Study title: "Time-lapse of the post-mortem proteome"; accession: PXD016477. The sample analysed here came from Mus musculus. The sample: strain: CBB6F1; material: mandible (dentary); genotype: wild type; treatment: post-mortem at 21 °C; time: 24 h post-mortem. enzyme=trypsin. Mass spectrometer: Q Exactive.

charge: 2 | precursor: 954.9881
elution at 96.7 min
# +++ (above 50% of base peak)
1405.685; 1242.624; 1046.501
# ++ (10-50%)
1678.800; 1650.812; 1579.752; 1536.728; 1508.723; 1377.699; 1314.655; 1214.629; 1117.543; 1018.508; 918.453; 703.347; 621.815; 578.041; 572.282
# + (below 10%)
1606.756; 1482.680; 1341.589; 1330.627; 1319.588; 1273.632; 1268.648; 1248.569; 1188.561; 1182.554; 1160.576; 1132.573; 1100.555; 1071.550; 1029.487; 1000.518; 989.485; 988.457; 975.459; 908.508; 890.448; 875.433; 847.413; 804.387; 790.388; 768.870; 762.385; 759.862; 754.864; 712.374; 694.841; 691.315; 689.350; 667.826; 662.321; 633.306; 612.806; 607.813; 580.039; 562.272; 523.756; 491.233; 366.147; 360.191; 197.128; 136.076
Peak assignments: 691.315 [b6], 790.388 [b7 +V], 847.413 [b8 +G], 918.453 [b9 +A], 975.459 [b10 +G], 1046.501 [b11 +A], 523.756 [b11 2+], 572.282 [b12 2+ +P], 1242.624 [b13 +V], 621.815 [b13 2+], 1405.685 [b14 +Y], 703.347 [b14 2+], 1536.728 [b15 +M], 768.870 [b15 2+], 804.387 [b16 2+ +A], 1678.800 [b17 +A], 1029.487 [b11-NH3], 612.806 [b13-H2O 2+], 694.841 [b14-NH3 2+], 759.862 [b15-H2O 2+], 762.385 [a7], 890.448 [a9], 1018.508 [a11], 1214.629 [a13], 1377.699 [a14], 1650.812 [a17], 197.128 [internal PV], 360.191 [internal PVY], 366.147 [internal YMA], 491.233 [internal PVYM], 562.272 [internal PVYMA], 633.306 [internal PVYMAA], 136.076 [immonium Y]
Best match: GNYAERVGAGAPVYMAAVL
Certainty: 0.98
Modified residues: none | Calculated mass: 1907.9564 Da | Matched intensity: 74% | Bonds covered: 12 of 18 | Residues the ladder does not order: G1-R6, V18-L19